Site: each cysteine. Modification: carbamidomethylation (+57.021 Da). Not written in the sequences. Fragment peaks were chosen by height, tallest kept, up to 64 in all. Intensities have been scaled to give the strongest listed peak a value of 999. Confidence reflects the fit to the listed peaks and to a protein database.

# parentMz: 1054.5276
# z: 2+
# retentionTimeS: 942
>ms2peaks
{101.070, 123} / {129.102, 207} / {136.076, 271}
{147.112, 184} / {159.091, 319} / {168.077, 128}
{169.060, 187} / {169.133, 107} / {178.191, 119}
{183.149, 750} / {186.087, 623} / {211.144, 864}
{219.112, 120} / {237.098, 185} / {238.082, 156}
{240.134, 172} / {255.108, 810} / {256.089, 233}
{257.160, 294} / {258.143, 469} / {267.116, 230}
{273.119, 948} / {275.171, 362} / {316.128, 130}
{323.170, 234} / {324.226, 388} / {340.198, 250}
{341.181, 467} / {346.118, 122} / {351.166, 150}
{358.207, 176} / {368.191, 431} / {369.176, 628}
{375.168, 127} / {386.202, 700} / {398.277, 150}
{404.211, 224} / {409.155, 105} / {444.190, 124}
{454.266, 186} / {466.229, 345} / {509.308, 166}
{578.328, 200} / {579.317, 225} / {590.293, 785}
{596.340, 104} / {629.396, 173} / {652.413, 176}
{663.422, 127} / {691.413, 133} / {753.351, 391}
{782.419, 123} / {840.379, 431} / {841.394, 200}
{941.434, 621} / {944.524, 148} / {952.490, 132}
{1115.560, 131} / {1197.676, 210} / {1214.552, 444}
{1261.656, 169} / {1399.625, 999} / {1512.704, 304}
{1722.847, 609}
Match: QGSLPLLGQCLTSYWEQK
Confidence: secure, 99%
Also possible: none close
Formula: C94H146N24O29S | Matched intensity: 79% | Cleavages seen: 13 of 17 | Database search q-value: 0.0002 | Precursor neutral mass: 2107.041 Da | Residues whose order the peaks leave open: Q1-G2, P5-L6, G8-Q9, C10-L11
Explained peaks: 101.070 is a1, 129.102 is y1-H2O, 136.076 is immonium Y, 147.112 is y1, 159.091 is immonium W, 168.077 is b2-H2O, 169.060 is b2-NH3, 183.149 is LP-CO internal, 186.087 is b2, 211.144 is LP internal, 255.108 is b3-H2O, 256.089 is b3-NH3, 257.160 is y2-H2O, 258.143 is y2-NH3, 273.119 is b3, 275.171 is y2, 316.128 is WE internal, 324.226 is LPL internal, 346.118 is GQC internal, 358.207 is a4, 368.191 is b4-H2O, 369.176 is b4-NH3, 375.168 is CLT internal, 386.202 is b4, 404.211 is y3, 444.190 is WEQ internal, 466.229 is b5-NH3, 509.308 is PLLGQ internal, 578.328 is b6-H2O, 579.317 is b6-NH3, 590.293 is y4, 596.340 is b6, 691.413 is b7-H2O, 753.351 is y5, 840.379 is y6, 941.434 is y7, 1214.552 is y9, 1399.625 is y11, 1512.704 is y12, 1722.847 is y14

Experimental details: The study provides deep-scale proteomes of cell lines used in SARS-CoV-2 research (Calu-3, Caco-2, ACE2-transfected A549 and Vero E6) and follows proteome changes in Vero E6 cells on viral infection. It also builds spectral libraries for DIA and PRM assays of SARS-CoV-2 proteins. Peptides were generated by digestion with trypsin. Acquired on Orbitrap Fusion Lumos.